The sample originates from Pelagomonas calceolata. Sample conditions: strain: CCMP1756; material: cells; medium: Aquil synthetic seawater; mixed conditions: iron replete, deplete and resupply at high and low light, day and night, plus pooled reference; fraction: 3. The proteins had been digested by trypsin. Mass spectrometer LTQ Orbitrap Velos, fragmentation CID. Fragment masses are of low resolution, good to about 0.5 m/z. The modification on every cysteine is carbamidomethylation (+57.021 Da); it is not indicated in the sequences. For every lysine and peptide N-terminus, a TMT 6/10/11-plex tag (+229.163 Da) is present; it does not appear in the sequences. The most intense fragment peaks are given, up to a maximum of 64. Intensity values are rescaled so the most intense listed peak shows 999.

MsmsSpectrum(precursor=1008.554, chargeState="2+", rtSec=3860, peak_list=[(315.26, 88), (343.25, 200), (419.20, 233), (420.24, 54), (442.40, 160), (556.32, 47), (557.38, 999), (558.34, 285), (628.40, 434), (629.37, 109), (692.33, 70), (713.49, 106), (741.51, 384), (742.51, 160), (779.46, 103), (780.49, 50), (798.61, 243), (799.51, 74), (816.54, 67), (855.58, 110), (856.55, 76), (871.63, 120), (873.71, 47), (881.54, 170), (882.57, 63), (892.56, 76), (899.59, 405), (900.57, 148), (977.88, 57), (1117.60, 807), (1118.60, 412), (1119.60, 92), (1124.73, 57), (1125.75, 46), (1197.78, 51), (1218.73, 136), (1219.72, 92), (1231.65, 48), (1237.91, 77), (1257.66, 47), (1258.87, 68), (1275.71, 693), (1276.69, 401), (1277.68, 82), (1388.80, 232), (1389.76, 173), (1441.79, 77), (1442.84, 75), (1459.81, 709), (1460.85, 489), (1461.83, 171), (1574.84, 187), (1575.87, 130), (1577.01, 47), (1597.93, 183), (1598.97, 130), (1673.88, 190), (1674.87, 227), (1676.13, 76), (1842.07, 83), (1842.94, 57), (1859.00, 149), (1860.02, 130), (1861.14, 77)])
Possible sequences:
#1 IVDALGTPQLSTGDMLR (99%)
Mods: only the fixed ones
Formula: C84[13C]4H151N22[15N]O28S
Calculated mass: 2015.0924 Da
Share of listed intensity explained: 87%
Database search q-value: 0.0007
Precursor neutral mass: 2015.093 Da
Order taken from the database: P8-Q9, T12-D14, M15-L16
Identified fragments:
* 557.38 = b3
* 1117.60 = y10
* 1459.81 = y14
* 1275.71 = y12
* 1460.85 = y14 13C
* 628.40 = b4
* 1118.60 = y10 13C
* 899.59 = b7
* 1276.69 = y12 13C
* 741.51 = b5
* 558.34 = b3 13C
* 798.61 = b6
* 419.20 = y3
* 1388.80 = y13
* 1674.87 = y16 13C
* 343.25 = b1
* 1673.88 = y16
* 1574.84 = y15
* 1597.93 = b14
* 1389.76 = y13 13C
* 881.54 = b7-H2O
* 742.51 = b5 13C
* 442.40 = b2
* 900.57 = b7 13C
* 1218.73 = y11
* 1575.87 = y15 13C
* 1598.97 = b14 13C
* 871.63 = a7
* 629.37 = b4 13C
* 713.49 = a5
* 779.46 = y7
* 1219.72 = y11 13C
* 315.26 = a1
* 1842.07 = b16
* 1441.79 = y14-H2O
* 1237.91 = b10
* 892.56 = y8
* 799.51 = b6 13C
* 692.33 = y6
* 1124.73 = b9
* 1842.94 = b16 13C
* 420.24 = y3 13C
* 1257.66 = y12-H2O
* 1125.75 = b9 13C